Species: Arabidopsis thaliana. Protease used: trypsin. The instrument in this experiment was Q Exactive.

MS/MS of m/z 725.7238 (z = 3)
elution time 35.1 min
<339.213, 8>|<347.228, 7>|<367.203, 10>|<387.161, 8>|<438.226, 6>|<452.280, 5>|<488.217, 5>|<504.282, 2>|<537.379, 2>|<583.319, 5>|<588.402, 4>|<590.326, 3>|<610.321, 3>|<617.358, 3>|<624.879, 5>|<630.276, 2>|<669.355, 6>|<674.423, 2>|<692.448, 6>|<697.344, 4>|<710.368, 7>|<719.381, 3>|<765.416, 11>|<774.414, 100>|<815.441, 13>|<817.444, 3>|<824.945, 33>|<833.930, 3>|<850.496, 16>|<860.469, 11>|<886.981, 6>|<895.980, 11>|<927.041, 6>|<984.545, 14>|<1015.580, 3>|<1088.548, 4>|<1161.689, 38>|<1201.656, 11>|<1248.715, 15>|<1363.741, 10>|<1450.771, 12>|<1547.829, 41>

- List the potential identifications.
  EAALAATPSDSPTIFDKIISK
Match confidence: 0.99

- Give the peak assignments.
  347.228  y3
367.203  b4-18
438.226  b5-18
504.282  internal IFDK
588.402  y5
610.321  b7-18
765.416  y14-18^2
774.414  y14^2
824.945  y15^2
850.496  y7
860.469  y16^2
886.981  y17-18^2
895.980  y17^2
1161.689  y10
1248.715  y11
1363.741  y12
1450.771  y13
1547.829  y14